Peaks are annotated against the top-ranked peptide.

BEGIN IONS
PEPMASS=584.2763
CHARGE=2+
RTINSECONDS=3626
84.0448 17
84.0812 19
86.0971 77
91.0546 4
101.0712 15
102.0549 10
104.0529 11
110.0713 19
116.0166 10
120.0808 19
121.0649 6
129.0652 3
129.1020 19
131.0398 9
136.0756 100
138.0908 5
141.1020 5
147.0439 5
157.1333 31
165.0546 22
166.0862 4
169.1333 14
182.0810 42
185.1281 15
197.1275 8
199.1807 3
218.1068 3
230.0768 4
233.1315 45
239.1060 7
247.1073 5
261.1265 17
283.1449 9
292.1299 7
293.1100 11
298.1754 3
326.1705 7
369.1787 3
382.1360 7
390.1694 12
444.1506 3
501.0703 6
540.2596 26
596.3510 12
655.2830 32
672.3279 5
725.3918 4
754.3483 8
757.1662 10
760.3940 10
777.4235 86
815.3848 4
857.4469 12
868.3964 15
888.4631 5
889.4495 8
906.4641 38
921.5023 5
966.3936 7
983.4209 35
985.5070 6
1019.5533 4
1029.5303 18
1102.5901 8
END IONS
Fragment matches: immonium Y 136.0756, immonium L/I 86.0971, y1 182.0810, y8 983.4209, y5 655.2830, a2 157.1333, y4 540.2596, y7 868.3964, b2 185.1281, immonium M 104.0529, y6 754.3483, y8-17 966.3936
ID: ALDNVDARMY
Confidence in the match: 99%
Formula: C49H78N14O17S | Precursor mass error: -0.8 ppm | Source protein: Ubiquitin-like modifier-activating enzyme 1 (UBA1, P22314) | Residues: 574-583
Likely also present: M(ox)IEPRTLQY, 2+, precursor 583.80. Ions: b2 261.1265, b3 390.1694, y6 777.4235, y7 906.4641, b8 985.5070, y8 1019.5533

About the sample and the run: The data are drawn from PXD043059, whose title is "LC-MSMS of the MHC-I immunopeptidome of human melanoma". Taxon: Homo sapiens. Sample conditions: extract: MHC class I immunoprecipitated peptides. These peptides were analyzed without prior protease digestion. The instrument in this experiment was orbitrap.